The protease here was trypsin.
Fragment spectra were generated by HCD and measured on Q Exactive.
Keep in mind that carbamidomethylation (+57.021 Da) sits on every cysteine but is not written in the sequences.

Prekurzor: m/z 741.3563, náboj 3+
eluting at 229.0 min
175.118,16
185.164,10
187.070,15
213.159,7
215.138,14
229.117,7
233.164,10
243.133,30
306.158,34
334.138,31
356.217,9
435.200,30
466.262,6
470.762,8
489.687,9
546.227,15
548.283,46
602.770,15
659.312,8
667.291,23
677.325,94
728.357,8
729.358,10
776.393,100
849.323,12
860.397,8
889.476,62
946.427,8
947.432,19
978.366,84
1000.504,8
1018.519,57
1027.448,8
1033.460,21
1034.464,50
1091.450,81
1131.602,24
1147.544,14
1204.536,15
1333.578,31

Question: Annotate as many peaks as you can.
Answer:
175.12  y1
185.16  LV-CO internal
213.16  LV internal
215.14  EI-CO internal
229.12  VE internal
243.13  EI internal
306.16  y2
356.22  EIL internal
435.20  y3
489.69  b8²⁺
546.23  b9²⁺
548.28  y4
602.77  b10²⁺
659.31  y5-H2O
667.29  b11²⁺
677.33  y5
776.39  y6
849.32  b7
889.48  y7
978.37  b8
1000.50  y8-H2O
1018.52  y8
1027.45  b9-CH4SO
1091.45  b9
1131.60  y9
1204.54  b10
1333.58  b11

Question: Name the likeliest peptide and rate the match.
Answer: KDM[Oxidation]VDDEEILELVELEMR
Confidence: 99%